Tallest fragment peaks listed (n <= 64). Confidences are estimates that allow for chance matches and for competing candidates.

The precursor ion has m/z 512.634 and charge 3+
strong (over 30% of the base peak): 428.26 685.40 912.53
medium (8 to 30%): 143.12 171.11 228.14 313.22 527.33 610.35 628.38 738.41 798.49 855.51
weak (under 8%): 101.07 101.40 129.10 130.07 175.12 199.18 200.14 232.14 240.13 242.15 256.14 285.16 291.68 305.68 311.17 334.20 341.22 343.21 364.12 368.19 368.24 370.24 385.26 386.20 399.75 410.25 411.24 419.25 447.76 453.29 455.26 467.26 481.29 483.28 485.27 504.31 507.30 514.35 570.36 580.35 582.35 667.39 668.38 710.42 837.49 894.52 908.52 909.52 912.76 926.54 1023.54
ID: RAPWVQLGDKPIR
Estimated confidence: confident, 99%
Chemical formula: C70H114N22O17
Share of listed intensity explained: 59%
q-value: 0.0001
Observed mass: 1534.880 Da
Order not fixed by the main ion series: R1-W4, P11-I12
Peak annotations: 685.40 = y6, 228.14 = internal VQ, 628.38 = y5, 798.49 = y7, 143.12 = internal LG-CO, 610.35 = b5, 171.11 = internal LG, 738.41 = b6, 101.07 = immonium Q, 667.39 = y6-H2O, 385.26 = y3, 926.54 = y8, 175.12 = y1, 200.14 = internal VQ-CO, 582.35 = a5, 909.52 = y8-NH3, 341.22 = internal VQL, 668.38 = y6-NH3, 455.26 = y8-NH3++, 504.31 = y9-H2O++, 399.75 = y7++, 256.14 = b4++, 710.42 = a6, 343.21 = y6++, 1023.54 = b9, 305.68 = b5++, 908.52 = b8, 334.20 = y6-H2O++

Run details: The sample was prepared from Saccharomyces cerevisiae. Sample details: material: mitochondria; genotype: wild type; method: Orbitrap Exploris 480, DDA positive mode. Digestion enzyme: trypsin. Dissociation method: HCD.